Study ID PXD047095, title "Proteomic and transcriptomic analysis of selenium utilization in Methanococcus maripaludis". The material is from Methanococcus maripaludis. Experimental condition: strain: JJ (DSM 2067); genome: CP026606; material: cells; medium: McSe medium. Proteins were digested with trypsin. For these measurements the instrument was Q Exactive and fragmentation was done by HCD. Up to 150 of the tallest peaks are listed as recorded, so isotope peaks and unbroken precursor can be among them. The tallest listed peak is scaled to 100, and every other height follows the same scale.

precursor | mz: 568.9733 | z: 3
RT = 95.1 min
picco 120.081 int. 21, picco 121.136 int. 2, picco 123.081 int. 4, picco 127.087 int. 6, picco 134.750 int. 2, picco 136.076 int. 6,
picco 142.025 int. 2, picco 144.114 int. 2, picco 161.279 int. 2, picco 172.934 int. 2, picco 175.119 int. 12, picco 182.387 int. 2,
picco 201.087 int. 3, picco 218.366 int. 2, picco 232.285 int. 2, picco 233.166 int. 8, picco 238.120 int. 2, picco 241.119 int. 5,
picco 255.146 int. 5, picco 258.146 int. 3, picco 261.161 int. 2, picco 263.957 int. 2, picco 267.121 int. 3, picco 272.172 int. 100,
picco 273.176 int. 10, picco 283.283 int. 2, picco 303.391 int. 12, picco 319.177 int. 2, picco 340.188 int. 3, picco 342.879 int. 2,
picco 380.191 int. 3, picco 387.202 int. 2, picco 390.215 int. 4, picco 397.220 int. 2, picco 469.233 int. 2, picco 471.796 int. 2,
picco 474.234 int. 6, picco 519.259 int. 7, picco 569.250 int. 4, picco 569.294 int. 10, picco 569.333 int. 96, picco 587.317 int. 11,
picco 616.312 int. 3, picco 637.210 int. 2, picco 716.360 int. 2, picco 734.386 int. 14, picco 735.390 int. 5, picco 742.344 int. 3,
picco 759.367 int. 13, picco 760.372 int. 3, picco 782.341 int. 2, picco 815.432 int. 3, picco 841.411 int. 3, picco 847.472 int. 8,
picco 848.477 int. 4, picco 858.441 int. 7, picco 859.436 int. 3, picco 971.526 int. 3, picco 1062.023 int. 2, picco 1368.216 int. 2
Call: [+57.0215]-KFAEPEVLFLSDPR, probability 0.40; or KFAEPE[+57.0215]VLFLSDPR, probability 0.10; or KFAE[+57.0215]PEVLFLSDPR, probability 0.10; or K[+57.0215]FAEPEVLFLSDPR, probability 0.10; or something unlisted, probability 0.30
These differ only in where the modification sits.
Explained peaks (first sequence): y1 = 175.12, y2 = 272.17, y3 = 387.20, y4 = 474.23, y5 = 587.32, y6 = 734.39, y7 = 847.47, b6 = 759.37, b6²⁺ = 380.19, b7 = 858.44, b8 = 971.53, y2-NH3 = 255.15, b6-NH3 = 742.34, b7-NH3 = 841.41, int AE = 201.09, int LF-CO = 233.17, int LF = 261.16, immonium F = 120.08, y2 iso1 = 273.18, y6 iso1 = 735.39, b6 iso1 = 760.37, y7 iso1 = 848.48, b7 iso1 = 859.44